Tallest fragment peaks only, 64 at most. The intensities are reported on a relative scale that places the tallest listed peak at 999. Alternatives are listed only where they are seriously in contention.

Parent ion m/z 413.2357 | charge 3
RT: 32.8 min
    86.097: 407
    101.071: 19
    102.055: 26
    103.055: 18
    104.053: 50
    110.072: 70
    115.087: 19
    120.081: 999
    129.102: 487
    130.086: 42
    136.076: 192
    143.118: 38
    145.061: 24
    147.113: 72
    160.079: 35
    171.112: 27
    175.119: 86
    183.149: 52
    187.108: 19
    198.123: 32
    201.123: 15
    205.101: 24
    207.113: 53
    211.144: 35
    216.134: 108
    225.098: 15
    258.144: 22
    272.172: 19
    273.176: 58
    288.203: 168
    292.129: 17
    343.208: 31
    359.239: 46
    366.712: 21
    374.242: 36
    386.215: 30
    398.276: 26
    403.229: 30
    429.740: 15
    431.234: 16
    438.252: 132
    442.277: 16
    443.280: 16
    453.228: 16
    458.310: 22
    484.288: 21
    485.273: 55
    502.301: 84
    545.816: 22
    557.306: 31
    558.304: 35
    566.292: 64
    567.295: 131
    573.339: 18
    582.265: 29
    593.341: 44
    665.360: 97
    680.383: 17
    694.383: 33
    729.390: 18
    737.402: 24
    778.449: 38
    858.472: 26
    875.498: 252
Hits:
  FSKPLYQNLK (very strong)
Calculated mass: 1236.6867 Da | Bonds covered: 7 of 9 | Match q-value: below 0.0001 | Source protein: Deoxyguanosinetriphosphate triphosphohydrolase-like protein (Pden_0927, A1B0J4) | Location: 286-295
Peak identities: 120.08 [imm F] | 129.10 [y1-H2O] | 86.10 [imm L/I] | 875.50 [y7] | 136.08 [imm Y] | 438.25 [y7++] | 216.13 [SK internal] | 665.36 [y5] | 502.30 [y4] | 147.11 [y1] | 485.27 [y4-NH3] | 207.11 [a2] | 183.15 [PL-CO internal] | 130.09 [y1-NH3] | 778.45 [y6] | 374.24 [y3] | 211.14 [PL internal] | 198.12 [SK-H2O internal] | 858.47 [y7-NH3] | 545.82 [y9++] | 484.29 [y4-H2O] | 101.07 [imm Q] | 729.39 [PLYQNL internal] | 573.34 [b5] | 292.13 [YQ internal] | 429.74 [y7-NH3++]

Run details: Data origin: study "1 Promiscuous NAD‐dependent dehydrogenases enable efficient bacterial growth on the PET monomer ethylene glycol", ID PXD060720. Species sampled: Paracoccus denitrificans SD1. Experimental condition: material: cells. The protease used was trypsin. Spectra from Orbitrap Exploris 480, fragmentation method HCD.